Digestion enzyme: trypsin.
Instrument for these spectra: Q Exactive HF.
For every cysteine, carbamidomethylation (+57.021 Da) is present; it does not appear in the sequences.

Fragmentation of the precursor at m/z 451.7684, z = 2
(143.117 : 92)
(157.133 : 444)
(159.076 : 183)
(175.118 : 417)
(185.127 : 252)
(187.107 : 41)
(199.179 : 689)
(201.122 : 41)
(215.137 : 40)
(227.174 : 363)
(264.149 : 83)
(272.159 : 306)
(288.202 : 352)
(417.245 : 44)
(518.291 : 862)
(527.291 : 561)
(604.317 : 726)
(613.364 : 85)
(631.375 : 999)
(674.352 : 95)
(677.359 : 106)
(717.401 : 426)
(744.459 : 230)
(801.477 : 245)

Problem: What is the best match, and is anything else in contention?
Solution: TGLLTELR
Estimated probability: 0.99

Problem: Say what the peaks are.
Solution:
  159.08 b2
  175.12 y1
  199.18 int. LL-CO
  215.14 int. LT
  227.17 int. LL
  272.16 b3
  288.20 y2
  417.25 y3
  518.29 y4
  613.36 y5-H2O
  631.38 y5
  744.46 y6
  801.48 y7

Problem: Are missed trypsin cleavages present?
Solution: Missed sites: 0.

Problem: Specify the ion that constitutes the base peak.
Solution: m/z 631.375 represents y5, namely the last 5 residues (LTELR), charge 1+.